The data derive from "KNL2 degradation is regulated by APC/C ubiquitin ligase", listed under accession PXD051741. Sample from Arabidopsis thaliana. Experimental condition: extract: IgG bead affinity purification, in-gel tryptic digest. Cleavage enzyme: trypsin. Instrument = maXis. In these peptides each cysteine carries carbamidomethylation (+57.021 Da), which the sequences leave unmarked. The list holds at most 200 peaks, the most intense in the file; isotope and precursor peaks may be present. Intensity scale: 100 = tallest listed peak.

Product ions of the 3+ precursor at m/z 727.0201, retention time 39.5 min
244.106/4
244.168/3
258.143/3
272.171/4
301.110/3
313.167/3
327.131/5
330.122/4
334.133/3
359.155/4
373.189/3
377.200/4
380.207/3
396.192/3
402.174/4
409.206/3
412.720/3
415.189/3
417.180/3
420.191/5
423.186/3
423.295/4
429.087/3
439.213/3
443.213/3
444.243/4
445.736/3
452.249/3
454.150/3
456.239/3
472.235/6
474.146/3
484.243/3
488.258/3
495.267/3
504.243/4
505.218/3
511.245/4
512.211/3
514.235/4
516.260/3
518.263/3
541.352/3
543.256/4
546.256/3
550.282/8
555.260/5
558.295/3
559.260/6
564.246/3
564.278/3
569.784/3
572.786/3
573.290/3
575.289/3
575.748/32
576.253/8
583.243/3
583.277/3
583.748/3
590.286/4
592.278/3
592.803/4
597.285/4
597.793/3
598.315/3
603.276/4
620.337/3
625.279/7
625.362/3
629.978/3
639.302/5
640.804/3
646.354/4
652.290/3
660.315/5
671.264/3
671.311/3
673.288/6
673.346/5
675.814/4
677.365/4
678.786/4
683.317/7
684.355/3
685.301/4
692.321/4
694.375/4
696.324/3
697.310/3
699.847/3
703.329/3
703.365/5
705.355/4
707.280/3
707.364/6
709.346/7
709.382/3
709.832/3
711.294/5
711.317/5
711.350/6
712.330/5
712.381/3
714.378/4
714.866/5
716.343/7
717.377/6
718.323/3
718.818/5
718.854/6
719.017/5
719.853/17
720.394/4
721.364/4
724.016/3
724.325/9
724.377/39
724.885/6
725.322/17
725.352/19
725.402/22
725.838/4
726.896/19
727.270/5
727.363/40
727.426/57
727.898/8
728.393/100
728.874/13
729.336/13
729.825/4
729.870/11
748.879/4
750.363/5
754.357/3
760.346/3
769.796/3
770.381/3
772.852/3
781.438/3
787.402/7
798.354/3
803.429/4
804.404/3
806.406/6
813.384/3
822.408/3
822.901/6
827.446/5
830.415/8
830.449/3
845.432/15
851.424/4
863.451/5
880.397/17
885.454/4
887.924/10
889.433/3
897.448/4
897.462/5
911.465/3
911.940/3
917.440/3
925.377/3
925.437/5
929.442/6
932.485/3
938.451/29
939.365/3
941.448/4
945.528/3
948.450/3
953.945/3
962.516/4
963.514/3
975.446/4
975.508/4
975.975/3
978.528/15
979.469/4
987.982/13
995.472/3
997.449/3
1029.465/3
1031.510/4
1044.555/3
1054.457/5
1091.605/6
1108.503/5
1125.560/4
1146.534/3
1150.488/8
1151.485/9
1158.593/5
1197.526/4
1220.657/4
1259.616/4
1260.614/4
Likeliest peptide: GFVTDSVSSEHAVIGGDSVSTK
Certainty: 0.90
Alternative assignments: n/a
PTMs: none; Theoretical neutral mass: 2178.0441 Da; Backbone bonds with an ion: 8 of 21
Assigned peaks: 938.45 y19^2+, 880.40 b9, 845.43 y9-H2O, 987.98 y20^2+, 887.92 y18^2+, 830.42 y17^2+, 929.44 y19-H2O^2+, 863.45 y9, 750.36 y8, 979.47 y20-NH3^2+, 962.52 y10, 963.51 y10 iso1